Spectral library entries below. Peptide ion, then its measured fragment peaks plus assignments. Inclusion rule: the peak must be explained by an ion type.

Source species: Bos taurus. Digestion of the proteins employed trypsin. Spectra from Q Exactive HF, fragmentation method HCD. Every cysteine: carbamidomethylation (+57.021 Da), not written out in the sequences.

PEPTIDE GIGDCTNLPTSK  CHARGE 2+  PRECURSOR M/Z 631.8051
129.102 274 y1-H2O
130.085 94 y1-NH3
133.042 87 imm(C(cam))
143.118 986 a2
147.113 308 y1
171.113 484 b2
216.135 69 y2-H2O
228.136 91 b3
234.145 201 y2
335.189 104 y3
414.233 94 y4-H2O
432.244 999 y4
545.330 126 y5
623.297 174 precursor-NH3²⁺
659.374 152 y6
760.417 207 y7
813.357 74 b8-H2O
920.443 165 y8
1029.461 80 b10
1035.467 91 y9
1092.496 407 y10
Conf.: very high